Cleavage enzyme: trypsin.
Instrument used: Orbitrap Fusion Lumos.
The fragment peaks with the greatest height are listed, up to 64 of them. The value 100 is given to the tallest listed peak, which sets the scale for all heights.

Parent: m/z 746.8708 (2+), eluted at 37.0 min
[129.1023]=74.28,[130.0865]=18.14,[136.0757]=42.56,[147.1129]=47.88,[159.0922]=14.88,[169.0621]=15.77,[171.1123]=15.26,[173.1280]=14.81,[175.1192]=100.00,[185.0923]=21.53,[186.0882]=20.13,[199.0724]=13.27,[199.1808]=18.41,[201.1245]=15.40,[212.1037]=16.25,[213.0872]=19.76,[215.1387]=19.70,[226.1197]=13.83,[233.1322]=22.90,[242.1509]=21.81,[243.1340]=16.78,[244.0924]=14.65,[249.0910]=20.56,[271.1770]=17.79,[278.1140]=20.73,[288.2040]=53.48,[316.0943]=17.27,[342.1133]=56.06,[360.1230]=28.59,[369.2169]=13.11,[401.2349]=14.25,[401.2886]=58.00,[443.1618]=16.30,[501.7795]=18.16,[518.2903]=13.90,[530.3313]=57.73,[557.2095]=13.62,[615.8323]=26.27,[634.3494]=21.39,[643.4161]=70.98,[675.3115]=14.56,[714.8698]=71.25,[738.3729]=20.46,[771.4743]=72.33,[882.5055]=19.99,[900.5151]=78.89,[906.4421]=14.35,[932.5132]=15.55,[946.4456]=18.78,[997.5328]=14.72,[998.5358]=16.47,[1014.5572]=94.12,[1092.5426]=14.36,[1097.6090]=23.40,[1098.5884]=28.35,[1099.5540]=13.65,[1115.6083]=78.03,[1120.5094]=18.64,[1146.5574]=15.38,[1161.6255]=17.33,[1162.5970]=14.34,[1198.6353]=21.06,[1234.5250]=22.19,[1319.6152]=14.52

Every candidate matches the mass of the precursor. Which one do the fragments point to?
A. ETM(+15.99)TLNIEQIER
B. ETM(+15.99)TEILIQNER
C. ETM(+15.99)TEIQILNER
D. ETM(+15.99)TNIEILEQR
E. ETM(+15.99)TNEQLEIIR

ETM(+15.99)TNEQLEIIR, candidate E. How many b and y ions match? 3 for A, 3 for B, 3 for C, 4 for D and 9 for E.

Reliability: almost certain, 99%
Fragment annotation:
m/z 175.1192: y1
m/z 213.0872: b2-H2O
m/z 215.1387: int. LE-CO
m/z 242.1509: int. QL
m/z 243.1340: int. LE
m/z 244.0924: int. NE
m/z 249.0910: int. TM(+15.99)
m/z 271.1770: y2-NH3
m/z 288.2040: y2
m/z 360.1230: b3-H2O
m/z 401.2886: y3
m/z 530.3313: y4
m/z 643.4161: y5
m/z 714.8698: p-CH4SO++
m/z 771.4743: y6
m/z 882.5055: y7-H2O
m/z 900.5151: y7
m/z 997.5328: y8-NH3
m/z 998.5358: y8-NH3 13C
m/z 1014.5572: y8
m/z 1098.5884: y9-NH3
m/z 1115.6083: y9